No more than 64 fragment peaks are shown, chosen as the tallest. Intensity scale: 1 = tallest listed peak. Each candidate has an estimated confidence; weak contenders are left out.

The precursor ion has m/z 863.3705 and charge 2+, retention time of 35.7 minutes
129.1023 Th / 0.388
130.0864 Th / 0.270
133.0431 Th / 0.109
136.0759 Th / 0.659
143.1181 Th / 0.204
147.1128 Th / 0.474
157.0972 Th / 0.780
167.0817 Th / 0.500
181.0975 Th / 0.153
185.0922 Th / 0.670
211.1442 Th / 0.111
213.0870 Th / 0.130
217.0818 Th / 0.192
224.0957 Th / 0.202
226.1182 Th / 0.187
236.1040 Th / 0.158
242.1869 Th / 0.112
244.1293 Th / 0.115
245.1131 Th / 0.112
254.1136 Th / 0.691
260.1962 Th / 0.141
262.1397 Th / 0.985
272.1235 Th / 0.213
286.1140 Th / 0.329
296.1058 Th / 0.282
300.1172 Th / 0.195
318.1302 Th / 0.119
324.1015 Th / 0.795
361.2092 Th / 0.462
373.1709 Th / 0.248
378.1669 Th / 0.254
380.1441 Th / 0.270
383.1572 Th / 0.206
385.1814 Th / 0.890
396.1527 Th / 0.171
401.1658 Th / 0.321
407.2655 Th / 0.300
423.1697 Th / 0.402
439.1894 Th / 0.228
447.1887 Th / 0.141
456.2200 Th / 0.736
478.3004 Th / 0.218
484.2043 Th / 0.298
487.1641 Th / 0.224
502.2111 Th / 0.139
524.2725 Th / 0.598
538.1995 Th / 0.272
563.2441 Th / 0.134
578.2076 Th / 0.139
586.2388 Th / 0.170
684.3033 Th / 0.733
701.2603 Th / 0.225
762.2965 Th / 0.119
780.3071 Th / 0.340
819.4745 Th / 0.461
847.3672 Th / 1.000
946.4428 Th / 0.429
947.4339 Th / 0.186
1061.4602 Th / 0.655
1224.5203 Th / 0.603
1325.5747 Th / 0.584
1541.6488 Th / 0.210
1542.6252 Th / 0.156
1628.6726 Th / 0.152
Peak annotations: [(147.11, "y(1)"), (262.14, "y(2)"), (361.21, "y(3)"), (524.27, "y(4)"), (684.30, "y(5)"), (847.37, "y(6)"), (946.44, "y(7)"), (1061.46, "y(8)"), (1224.52, "y(9)"), (1325.57, "y(10)"), (1541.65, "y(12)"), (1628.67, "y(13)"), (185.09, "b(2)"), (272.12, "b(3)"), (401.17, "b(4)"), (502.21, "b(5)"), (780.31, "b(7)"), (129.10, "y(1)-H2O"), (130.09, "y(1)-NH3"), (245.11, "y(2)-NH3"), (167.08, "b(2)-H2O"), (254.11, "b(3)-H2O"), (383.16, "b(4)-H2O"), (484.20, "b(5)-H2O"), (762.30, "b(7)-H2O"), (157.10, "a(2)"), (244.13, "a(3)"), (373.17, "a(4)"), (217.08, "internal-SE"), (296.11, "internal-YC[Carbamidomethyl]-CO"), (300.12, "internal-SET-H2O"), (318.13, "internal-SET"), (324.10, "internal-YC[Carbamidomethyl]"), (378.17, "internal-YDV"), (380.14, "internal-TYD"), (423.17, "internal-VYC[Carbamidomethyl]"), (487.16, "internal-YC[Carbamidomethyl]Y"), (538.20, "internal-DVYC[Carbamidomethyl]"), (133.04, "Imm-C(cam)"), (136.08, "Imm-Y")]
Candidate peptides:
  PSSETYDVYC[Carbamidomethyl]YVDK (confidence 0.99)
Mods: carbamidomethylation on C10
Molecular formula: C76H108N16O28S
Monoisotopic mass: 1724.7240 Da
Bond coverage: 13 of 13
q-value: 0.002
Protein: Aggrecan core protein (Acan, Q61282)
Species: Mus musculus
Precursor neutral mass: 1724.726 Da

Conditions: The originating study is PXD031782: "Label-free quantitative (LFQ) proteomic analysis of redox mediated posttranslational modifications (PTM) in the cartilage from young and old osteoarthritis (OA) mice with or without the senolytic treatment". Taxonomy: Mus musculus. The peptides result from digestion with trypsin. Measured on Q Exactive HF.